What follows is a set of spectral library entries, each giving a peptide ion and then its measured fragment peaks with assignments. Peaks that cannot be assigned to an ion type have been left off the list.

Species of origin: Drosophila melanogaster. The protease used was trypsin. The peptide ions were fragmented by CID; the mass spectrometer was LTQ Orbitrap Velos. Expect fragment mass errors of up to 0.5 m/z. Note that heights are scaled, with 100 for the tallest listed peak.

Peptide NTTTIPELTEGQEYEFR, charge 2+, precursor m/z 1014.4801
[400.2, 9%] (b4-H2O)
[513.3, 22%] (b5-H2O)
[614.3, 3%] (y4)
[743.5, 4%] (y5)
[749.5, 13%] (y12²⁺)
[870.5, 3%] (b8)
[871.5, 2%] (y6)
[928.5, 15%] (y7)
[929.5, 4%] (y7+i)
[971.6, 6%] (b9)
[1057.5, 7%] (y8)
[1058.6, 4%] (y8+i)
[1083.6, 2%] (b10-NH3)
[1158.6, 15%] (y9)
[1159.7, 11%] (y9+i)
[1271.7, 9%] (y10)
[1272.8, 6%] (y10+i)
[1414.7, 2%] (b13)
[1479.7, 4%] (y12-H2O)
[1497.7, 100%] (y12)
[1498.7, 76%] (y12+i)
[1610.8, 6%] (y13)
[1611.9, 3%] (y13+i)
[1712.0, 3%] (y14)
ID confidence: 0.99

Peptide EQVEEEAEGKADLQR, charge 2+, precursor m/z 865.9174
[339.3, 13%] (b3-H2O)
[416.3, 41%] (y3)
[468.3, 8%] (b4-H2O)
[469.2, 9%] (b4-NH3)
[531.3, 21%] (y4)
[597.3, 9%] (b5-H2O)
[598.2, 14%] (b5-NH3)
[602.4, 59%] (y5)
[623.5, 20%] (y11²⁺)
[688.0, 22%] (y12²⁺)
[726.4, 8%] (b6-H2O)
[730.4, 21%] (y6)
[737.6, 45%] (y13²⁺)
[787.5, 100%] (y7)
[788.5, 24%] (y7+i)
[801.6, 9%] (y14²⁺)
[916.6, 42%] (y8)
[917.6, 17%] (y8+i)
[944.4, 8%] (b8)
[987.6, 66%] (y9)
[988.6, 13%] (y9+i)
[1116.6, 34%] (y10)
[1117.5, 16%] (y10+i)
[1182.6, 9%] (b11-H2O)
[1245.6, 19%] (y11)
[1246.7, 14%] (y11+i)
[1297.6, 16%] (b12-H2O)
[1315.6, 11%] (b12)
[1374.8, 17%] (y12)
ID confidence: 0.90

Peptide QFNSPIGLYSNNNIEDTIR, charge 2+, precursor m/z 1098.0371
[389.4, 13%] (y3)
[477.5, 9%] (b4)
[504.4, 10%] (y4)
[633.3, 22%] (y5)
[634.3, 6%] (y5+i)
[670.3, 11%] (b6-NH3)
[726.6, 8%] (y12²⁺ or b7-H2O)
[746.6, 8%] (y6)
[839.5, 8%] (b8-H2O)
[840.5, 23%] (b8-NH3)
[841.5, 6%] (b8-NH3+i)
[857.6, 10%] (b8)
[860.2, 39%] (y15²⁺)
[903.8, 9%] (y16²⁺)
[951.7, 6%] (y17-H2O²⁺)
[974.6, 15%] (y8)
[1002.6, 14%] (b9-H2O)
[1003.5, 26%] (b9-NH3)
[1004.6, 6%] (b9-NH3+i)
[1071.5, 12%] (y9-NH3)
[1158.7, 8%] (y10-NH3)
[1175.7, 69%] (y10)
[1176.6, 46%] (y10+i)
[1321.7, 8%] (y11-NH3)
[1338.7, 100%] (y11)
[1339.7, 54%] (y11+i)
[1451.7, 13%] (y12)
[1452.7, 7%] (y12+i)
[1508.8, 48%] (y13)
[1509.9, 50%] (y13+i)
[1719.0, 13%] (y15)
[1806.1, 8%] (y16)
ID confidence: 0.99

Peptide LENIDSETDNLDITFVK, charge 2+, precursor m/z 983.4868
[357.3, 20%] (b3)
[494.3, 50%] (y4)
[585.4, 24%] (b5)
[607.5, 27%] (y5)
[722.5, 58%] (y6)
[801.4, 20%] (b7)
[835.5, 28%] (y7)
[853.5, 19%] (y15-H2O²⁺)
[862.7, 22%] (y15²⁺)
[949.7, 38%] (y8)
[950.7, 28%] (y8+i)
[1064.6, 48%] (y9)
[1065.6, 24%] (y9+i)
[1165.6, 100%] (y10)
[1166.7, 37%] (y10+i)
[1244.6, 18%] (b11)
[1294.7, 34%] (y11)
[1381.8, 65%] (y12)
[1382.7, 39%] (y12+i)
[1472.6, 25%] (b13)
[1478.8, 20%] (y13-H2O)
[1496.8, 90%] (y13)
[1497.7, 35%] (y13+i)
ID confidence: 0.99

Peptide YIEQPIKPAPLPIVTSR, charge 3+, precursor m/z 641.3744
[249.3, 17%] (a2)
[277.3, 9%] (b2)
[336.9, 42%] (y6²⁺)
[442.0, 11%] (y8²⁺)
[462.4, 23%] (y4)
[534.4, 21%] (b4)
[560.5, 9%] (b10-H2O²⁺)
[569.6, 16%] (b10²⁺)
[575.3, 18%] (y5)
[672.5, 94%] (y6)
[673.5, 29%] (y6+i)
[695.3, 87%] (y13²⁺)
[744.5, 12%] (b6)
[780.7, 12%] (b14²⁺)
[823.8, 100%] (y15²⁺)
[882.7, 23%] (y8)
[883.6, 10%] (y8+i)
[1040.6, 11%] (b9)
[1050.7, 11%] (y10)
[1250.8, 15%] (b11)
[1251.8, 11%] (b11+i)
ID confidence: 0.99